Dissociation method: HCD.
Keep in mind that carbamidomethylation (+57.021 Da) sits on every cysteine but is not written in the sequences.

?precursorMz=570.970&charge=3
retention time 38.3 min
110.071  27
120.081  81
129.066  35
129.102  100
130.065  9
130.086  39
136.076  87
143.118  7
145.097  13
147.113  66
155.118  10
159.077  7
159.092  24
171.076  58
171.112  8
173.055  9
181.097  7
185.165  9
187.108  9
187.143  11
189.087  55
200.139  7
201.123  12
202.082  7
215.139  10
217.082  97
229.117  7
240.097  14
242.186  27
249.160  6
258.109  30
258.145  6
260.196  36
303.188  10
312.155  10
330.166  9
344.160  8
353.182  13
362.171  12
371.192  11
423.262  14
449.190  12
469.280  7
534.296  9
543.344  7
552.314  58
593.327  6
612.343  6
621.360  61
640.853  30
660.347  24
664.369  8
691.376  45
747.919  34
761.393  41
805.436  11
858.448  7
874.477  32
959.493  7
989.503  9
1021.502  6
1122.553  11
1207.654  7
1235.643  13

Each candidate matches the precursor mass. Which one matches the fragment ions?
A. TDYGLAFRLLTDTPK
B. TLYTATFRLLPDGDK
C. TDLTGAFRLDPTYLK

Candidate C, TDLTGAFRLDPTYLK. Matched b and y fragment ions: 4 for A, 4 for B and 11 for C.

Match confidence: 90%
Explained peaks: y1-H2O 129.102, b2 217.082, immonium Y 136.076, immonium F 120.081, y1 147.113, y5 621.360, a2 189.087, y12 2+ 691.376, y1-NH3 130.086, y2 260.196, internal GA 129.066, y13 2+ 747.919, y11 2+ 640.853, y2-H2O 242.186, y3 423.262, internal DL-CO 201.123, internal PTY 362.171, internal LT-CO 187.143, y14 2+ 805.436, b3-H2O 312.155, internal LT 215.139, b3 330.166, internal PTY-H2O 344.160, internal TG 159.077, internal DL 229.117, y10 2+ 612.343